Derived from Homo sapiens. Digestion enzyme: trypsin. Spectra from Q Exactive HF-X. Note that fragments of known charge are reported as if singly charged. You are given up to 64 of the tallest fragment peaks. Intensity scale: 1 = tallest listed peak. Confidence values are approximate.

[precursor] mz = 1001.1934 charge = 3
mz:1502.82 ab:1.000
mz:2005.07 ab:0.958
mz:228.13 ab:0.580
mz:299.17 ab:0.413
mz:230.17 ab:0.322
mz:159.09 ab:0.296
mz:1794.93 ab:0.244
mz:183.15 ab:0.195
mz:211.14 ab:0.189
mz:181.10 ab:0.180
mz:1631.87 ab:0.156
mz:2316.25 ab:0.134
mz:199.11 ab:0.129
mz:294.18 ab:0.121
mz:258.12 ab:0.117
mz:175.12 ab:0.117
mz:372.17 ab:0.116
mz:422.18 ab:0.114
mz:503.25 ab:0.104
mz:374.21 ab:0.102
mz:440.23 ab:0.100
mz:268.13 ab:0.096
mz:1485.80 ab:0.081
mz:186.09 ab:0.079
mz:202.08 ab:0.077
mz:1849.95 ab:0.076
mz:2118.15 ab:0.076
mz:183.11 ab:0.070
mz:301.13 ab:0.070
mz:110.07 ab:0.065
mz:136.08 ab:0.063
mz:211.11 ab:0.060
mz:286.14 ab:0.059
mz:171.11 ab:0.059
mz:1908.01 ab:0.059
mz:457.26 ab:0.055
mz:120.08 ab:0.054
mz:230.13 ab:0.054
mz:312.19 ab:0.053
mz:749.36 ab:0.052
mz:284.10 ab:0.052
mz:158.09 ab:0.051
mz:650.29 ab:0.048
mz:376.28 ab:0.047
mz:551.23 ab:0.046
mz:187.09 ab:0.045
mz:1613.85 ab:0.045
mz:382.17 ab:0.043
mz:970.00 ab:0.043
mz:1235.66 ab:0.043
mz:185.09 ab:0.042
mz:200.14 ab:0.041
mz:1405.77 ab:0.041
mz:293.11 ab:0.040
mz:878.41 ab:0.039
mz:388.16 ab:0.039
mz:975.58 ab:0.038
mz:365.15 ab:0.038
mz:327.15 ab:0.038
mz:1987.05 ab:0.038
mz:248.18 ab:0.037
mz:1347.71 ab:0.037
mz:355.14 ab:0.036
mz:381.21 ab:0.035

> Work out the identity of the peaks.
175.12 y1+
422.18 y3+
551.23 y4+
650.29 y5+
749.36 y6+
878.41 y7+
1235.66 y8+
1405.77 y10+
1502.82 y11+
1631.87 y12+
1794.93 y13+
1908.01 y14+
2005.07 y15+
2118.15 y16+
2316.25 y18+
228.13 b2+
299.17 b3+
158.09 y1-NH3+
1485.80 y11-NH3+
1613.85 y12-H2O+
1987.05 y15-H2O+
211.11 b2-NH3+
200.14 a2+
171.11 GL internal
181.10 PT-H2O internal
183.15 LP-CO internal
185.09 SP internal
186.09 NA internal
199.11 PT internal
202.08 NS internal
211.14 LP internal
230.13 AW-CO internal
258.12 AW internal
268.13 SPT-H2O internal
286.14 SPT internal
293.11 YE internal
294.18 PTL-H2O internal
301.13 WN internal
312.19 PTL internal
372.17 NAW internal
374.21 PIY internal
388.16 WNS internal
503.25 PIYE internal
136.08 imm. Y
159.09 imm. W
230.17 whole tag

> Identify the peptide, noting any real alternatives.
* INAWNSPTLPIYEPGLK(+229.16)EVVESC(+57.02)R: secure

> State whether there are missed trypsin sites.
No cut occurred after K17, so the count is 1.